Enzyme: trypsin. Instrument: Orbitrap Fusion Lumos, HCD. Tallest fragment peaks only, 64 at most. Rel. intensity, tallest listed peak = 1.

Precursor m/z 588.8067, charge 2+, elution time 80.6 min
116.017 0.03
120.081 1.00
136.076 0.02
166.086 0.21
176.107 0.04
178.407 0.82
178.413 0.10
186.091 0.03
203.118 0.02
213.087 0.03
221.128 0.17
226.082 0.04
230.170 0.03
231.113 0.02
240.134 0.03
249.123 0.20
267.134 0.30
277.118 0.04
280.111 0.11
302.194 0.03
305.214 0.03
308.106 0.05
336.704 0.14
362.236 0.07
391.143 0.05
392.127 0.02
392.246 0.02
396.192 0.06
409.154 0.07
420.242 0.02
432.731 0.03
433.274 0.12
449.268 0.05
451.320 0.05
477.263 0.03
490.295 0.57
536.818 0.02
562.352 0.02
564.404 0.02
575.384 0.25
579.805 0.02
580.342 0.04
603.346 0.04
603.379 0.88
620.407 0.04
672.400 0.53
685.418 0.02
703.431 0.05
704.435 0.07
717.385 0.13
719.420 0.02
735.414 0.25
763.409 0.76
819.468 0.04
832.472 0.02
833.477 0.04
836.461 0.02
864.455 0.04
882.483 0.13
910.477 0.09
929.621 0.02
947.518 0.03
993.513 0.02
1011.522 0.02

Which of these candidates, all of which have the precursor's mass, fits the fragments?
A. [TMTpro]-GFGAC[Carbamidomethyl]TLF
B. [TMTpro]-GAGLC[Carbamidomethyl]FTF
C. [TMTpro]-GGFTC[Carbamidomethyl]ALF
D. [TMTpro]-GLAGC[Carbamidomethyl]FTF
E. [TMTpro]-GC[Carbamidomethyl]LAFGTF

Candidate B: [TMTpro]-GAGLC[Carbamidomethyl]FTF.

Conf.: 99%
Marked peaks:
m/z 120.081: F immonium
m/z 166.086: y(1)
m/z 249.123: y(2)-H2O
m/z 267.134: y(2)
m/z 280.111: C[Carbamidomethyl]F-CO internal
m/z 305.214: whole tag
m/z 308.106: C[Carbamidomethyl]F internal
m/z 362.236: b(1)
m/z 391.143: C[Carbamidomethyl]FT-H2O internal
m/z 396.192: y(3)-H2O
m/z 409.154: C[Carbamidomethyl]FT internal
m/z 433.274: b(2)
m/z 490.295: b(3)
m/z 575.384: a(4)
m/z 579.805: p-H2O++
m/z 603.379: b(4)
m/z 735.414: a(5)
m/z 763.409: b(5)
m/z 882.483: a(6)
m/z 910.477: b(6)
m/z 993.513: b(7)-H2O
m/z 1011.522: b(7)